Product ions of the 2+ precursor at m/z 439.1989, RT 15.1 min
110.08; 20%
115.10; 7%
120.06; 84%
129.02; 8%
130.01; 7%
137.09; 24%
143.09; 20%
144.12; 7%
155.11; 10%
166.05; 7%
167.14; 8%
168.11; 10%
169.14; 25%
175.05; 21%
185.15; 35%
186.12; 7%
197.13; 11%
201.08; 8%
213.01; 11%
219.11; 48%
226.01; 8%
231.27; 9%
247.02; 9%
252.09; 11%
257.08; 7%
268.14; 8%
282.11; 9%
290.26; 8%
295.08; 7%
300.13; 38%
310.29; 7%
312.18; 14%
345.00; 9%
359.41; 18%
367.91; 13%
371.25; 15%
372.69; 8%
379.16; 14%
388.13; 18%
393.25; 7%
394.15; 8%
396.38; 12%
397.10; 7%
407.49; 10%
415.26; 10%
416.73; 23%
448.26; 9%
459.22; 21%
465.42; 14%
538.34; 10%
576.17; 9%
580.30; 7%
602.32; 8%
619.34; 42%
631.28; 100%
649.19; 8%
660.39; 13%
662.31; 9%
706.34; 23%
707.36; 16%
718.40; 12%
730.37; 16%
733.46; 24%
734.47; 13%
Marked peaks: 167.14 is y1-H2O; 168.11 is y1-NH3; 185.15 is y1; 219.11 is a2; 247.02 is b2; 300.13 is y2; 397.10 is y3-H2O; 415.26 is y3; 631.28 is y5; 730.37 is y6
Best candidate: FVSEDDR(+10.01) - almost certain, 99%
Calculated mass: 876.3853 Da

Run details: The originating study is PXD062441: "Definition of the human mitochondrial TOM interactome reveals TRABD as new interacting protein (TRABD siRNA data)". In terms of species, the sample is from Homo sapiens. The study maps the human mitochondrial TOM complex interactome and identifies TRABD as a new interactor. In this dataset, HEK293 cells were treated with TRABD siRNA or non-targeting siRNA, SILAC labelled, and lysates were mixed to measure the effect of TRABD knockdown on the cellular proteome, in four biological replicates with a label switch. Sample details: strain: HEK293 Flp-In T-REx; material: whole cell lysate; medium: SILAC DMEM high glucose with 10% dialyzed FBS; time: 72 h after siRNA transfection; silac mix: TRABD siRNA versus non-targeting siRNA. Protein cleavage by trypsin. Fragmentation by HCD; spectra measured on Orbitrap Ascend. Fragment tolerance: 0.5 m/z.